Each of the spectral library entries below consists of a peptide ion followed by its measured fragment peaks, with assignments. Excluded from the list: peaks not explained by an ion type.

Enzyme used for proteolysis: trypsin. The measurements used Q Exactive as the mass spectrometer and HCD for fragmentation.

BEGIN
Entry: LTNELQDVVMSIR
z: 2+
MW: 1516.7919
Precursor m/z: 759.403
173.1281: 7 (int. SI-CO)
175.1187: 40 (y1)
187.1438: 31 (a2)
197.1282: 24 (b2-H2O)
201.1230: 10 (int. SI)
215.1387: 24 (b2)
216.0975: 33 (int. TN)
226.0819: 23 (int. NE-H2O)
242.1493: 6 (int. LQ)
244.0923: 48 (int. NE)
288.2025: 9 (y2)
311.1708: 16 (b3-H2O)
329.1815: 14 (b3)
343.1608: 6 (int. QDV)
345.1398: 24 (int. TNE)
357.1761: 23 (int. NEL)
375.2346: 25 (y3)
430.2287: 9 (a4)
440.2134: 8 (b4-H2O)
441.1963: 13 (b4-NH3)
458.2238: 29 (b4)
506.2749: 32 (y4)
605.3433: 36 (y5)
704.4113: 39 (y6)
819.4382: 62 (y7)
930.4709: 15 (y8-NH3)
947.4962: 100 (y8)
1060.5802: 57 (y9)
1189.6238: 20 (y10)
1303.6676: 23 (y11)
END
Est. probability: 99%

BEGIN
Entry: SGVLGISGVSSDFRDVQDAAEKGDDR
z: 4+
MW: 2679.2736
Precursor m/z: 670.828
185.1646: 14 (int. VL-CO)
201.1230: 16 (int. IS)
213.1595: 13 (int. VL)
244.1288: 100 (b3)
258.1448: 16 (int. EK)
290.1455: 79 (y2)
301.1503: 17 (int. KGD)
339.2026: 14 (b4-H2O)
357.2127: 12 (b4)
386.2393: 26 (a5)
414.2344: 26 (b5)
431.2068: 19 (y8 2+)
462.1939: 22 (y4)
590.2899: 25 (y5)
689.6519: 14 (y19 3+)
718.6607: 40 (y20 3+)
775.3636: 13 (y22 3+)
790.3680: 14 (y7)
811.3814: 38 (y14 2+)
861.4053: 23 (y8)
912.4111: 20 (y16 2+)
955.9271: 84 (y17 2+)
976.4249: 12 (y9)
1033.9713: 33 (y19 2+)
1077.4875: 72 (y20 2+)
END
Est. probability: 99%

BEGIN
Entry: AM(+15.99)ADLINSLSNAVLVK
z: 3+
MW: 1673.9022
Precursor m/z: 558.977
129.1023: 70 (y1-H2O)
130.0862: 26 (y1-NH3)
147.1127: 44 (y1)
155.0813: 7 (b2-CH4SO)
219.0800: 41 (b2)
226.1186: 9 (b3-CH4SO)
246.1813: 22 (y2)
273.1189: 35 (int. SNA)
285.1558: 10 (int. NAV)
300.1552: 21 (int. ADL)
315.1658: 7 (int. INS)
334.1069: 16 (int. M(+15.99)AD)
359.2663: 34 (y3)
372.1884: 21 (int. SNAV)
386.2043: 9 (int. LSNA)
405.1449: 32 (b4)
413.2383: 8 (int. ADLI)
447.1911: 17 (int. M(+15.99)ADL)
454.2307: 15 (b5-CH4SO)
458.3318: 7 (y4)
490.2331: 18 (a5)
500.2180: 7 (b5-H2O)
518.2269: 65 (b5)
567.3138: 22 (b6-CH4SO)
631.3118: 23 (b6)
643.4133: 18 (y6)
730.4456: 100 (y7)
832.3791: 12 (b8)
843.5322: 9 (y8)
930.5604: 10 (y9)
1044.6044: 8 (y10)
END
Est. probability: 99%

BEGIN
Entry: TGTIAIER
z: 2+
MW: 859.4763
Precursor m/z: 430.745
74.0607: 75 (a1)
84.0450: 21 (imm. E-H2O)
86.0969: 46 (imm. L/I)
112.0873: 1 (imm. R-NH3)
131.0816: 21 (a2)
157.1085: 1 (y1-H2O)
157.1336: 5 (int. IA-CO)
159.0764: 42 (b2)
175.1189: 29 (y1)
185.1283: 4 (int. IA)
187.1441: 32 (int. TI-CO)
197.1285: 12 (int. TI-H2O)
215.1388: 7 (int. TI)
232.1291: 5 (a3)
242.1134: 18 (b3-H2O)
260.1240: 22 (b3)
268.1659: 3 (int. TIA-H2O)
286.1745: 1 (int. TIA)
287.1353: 9 (y2-NH3)
301.1873: 5 (y5 2+)
304.1619: 11 (y2)
342.7051: 1 (y6-H2O 2+)
355.1967: 4 (b4-H2O)
371.2161: 19 (y7-H2O 2+)
400.2197: 1 (y3-NH3)
417.2454: 25 (y3)
421.7395: 7 (parent-H2O 2+)
488.2826: 100 (y4)
601.3665: 39 (y5)
702.4146: 17 (y6)
741.4245: 4 (y7-H2O)
759.4330: 11 (y7)
END
Est. probability: 99%

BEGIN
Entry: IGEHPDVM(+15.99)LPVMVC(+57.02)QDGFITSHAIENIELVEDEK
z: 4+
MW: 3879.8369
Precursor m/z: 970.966
276.1549: 36 (y2)
289.0959: 14 (int. C(+57.02)Q)
328.1685: 16 (int. PVM)
357.1766: 11 (int. IEN)
391.1812: 20 (y3)
404.1230: 13 (int. C(+57.02)QD)
437.2133: 15 (b4)
448.2028: 28 (b8 2+)
502.2135: 9 (y4-H2O)
504.7438: 21 (b9 2+)
520.2245: 38 (y4)
553.2700: 24 (b10 2+)
602.8049: 29 (b11 2+)
603.3069: 29 (b11 2+ 13C)
619.2927: 27 (y5)
649.2936: 11 (b6)
668.3244: 8 (b12 2+)
732.3775: 21 (y6)
748.3605: 27 (b7)
831.4003: 10 (b8-CH4SO)
861.4192: 21 (y7)
895.3962: 49 (b8)
944.4832: 15 (b9-CH4SO)
980.4886: 12 (a9)
1008.4810: 100 (b9)
1022.5177: 11 (y18 2+)
1023.0164: 26 (y18 2+ 13C)
1080.0283: 11 (y19 2+)
1080.5289: 17 (y19 2+ 13C)
1088.5432: 17 (y9)
1135.5481: 17 (y20-NH3 2+)
1204.6030: 31 (b11)
1215.5677: 8 (y21-NH3 2+)
1217.5868: 19 (y10)
1224.0739: 23 (y21 2+)
1224.5734: 42 (y21 2+ 13C)
1273.6095: 13 (y22 2+)
1274.1088: 27 (y22 2+ 13C)
1330.6719: 14 (y11)
1335.6443: 17 (b12)
1401.7094: 15 (y12)
1538.7697: 9 (y13)
1625.8009: 10 (y14)
1726.8486: 12 (y15)
1727.8521: 15 (y15 13C)
END
Est. probability: 99%

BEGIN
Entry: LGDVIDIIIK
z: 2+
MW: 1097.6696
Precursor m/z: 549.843
84.0812: 9 (imm. K-NH3)
86.0969: 100 (imm. L/I)
88.0397: 2 (imm. D)
129.1022: 11 (y1-H2O)
130.0862: 4 (y1-NH3)
143.1177: 5 (a2)
147.1126: 8 (y1)
171.1126: 4 (b2)
185.1647: 5 (int. VI-CO)
187.1075: 3 (int. DV-CO)
199.1803: 24 (int. II-CO)
201.1233: 3 (int. ID-CO)
213.1595: 1 (int. VI)
215.1026: 2 (int. DV)
227.1750: 5 (int. II)
229.1181: 2 (int. ID)
260.1965: 3 (y2)
286.1392: 7 (b3)
342.2018: 2 (int. IDI)
373.2800: 3 (y3)
443.2140: 2 (int. DVID)
613.3177: 4 (b6)
714.4742: 2 (y6)
985.5953: 2 (y9)
END
Est. probability: 98%